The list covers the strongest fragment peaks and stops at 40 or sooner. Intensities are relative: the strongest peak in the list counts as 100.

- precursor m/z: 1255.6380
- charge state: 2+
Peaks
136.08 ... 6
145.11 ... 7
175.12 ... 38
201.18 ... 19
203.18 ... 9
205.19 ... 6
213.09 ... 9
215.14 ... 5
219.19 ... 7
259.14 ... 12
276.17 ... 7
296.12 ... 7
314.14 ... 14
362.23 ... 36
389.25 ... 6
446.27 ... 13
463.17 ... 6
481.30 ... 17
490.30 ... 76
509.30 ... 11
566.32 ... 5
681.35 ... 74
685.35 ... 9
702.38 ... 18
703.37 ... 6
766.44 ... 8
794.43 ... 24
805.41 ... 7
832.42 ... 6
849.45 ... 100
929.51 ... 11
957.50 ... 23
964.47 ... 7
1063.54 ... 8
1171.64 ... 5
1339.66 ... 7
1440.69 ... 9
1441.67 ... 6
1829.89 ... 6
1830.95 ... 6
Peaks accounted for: 136.08 is imm Y | 175.12 is y1 | 213.09 is int(PD) | 215.14 is int(LT) | 259.14 is y2-NH3 | 276.17 is y2 | 296.12 is int(PDT-H2O) | 314.14 is int(PDT) | 362.23 is b1 | 389.25 is y3 | 481.30 is a2 | 490.30 is y4 | 509.30 is b2 | 566.32 is b3 | 681.35 is b4 | 685.35 is y6-NH3 | 702.38 is y6 | 766.44 is a5 | 794.43 is b5 | 832.42 is y7-NH3 | 849.45 is y7 | 929.51 is a6 | 957.50 is b6 | 964.47 is y8 | 1063.54 is y9 | 1171.64 is b8 | 1339.66 is y11 | 1440.69 is y12
First choice: [iTRAQ8plex]-GFGDLYLTFEVDFPDTLTR (0.99)
Molecular formula: C110[13C]7H172N25[15N]O35; Theoretical neutral mass: 2509.2684 Da; Intensity explained: 85%; Bond coverage: 16 of 18; From protein: J domain-containing protein (PHATRDRAFT_18036, B7FRV0); Protein positions: 347-365

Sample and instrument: The biological material was derived from Phaeodactylum tricornutum. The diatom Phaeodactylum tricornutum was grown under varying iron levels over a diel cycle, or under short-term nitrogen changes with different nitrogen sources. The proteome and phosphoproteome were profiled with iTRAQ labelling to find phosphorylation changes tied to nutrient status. Experimental condition: material: cells. The protease here was trypsin. Instrument of acquisition: LTQ Orbitrap Velos.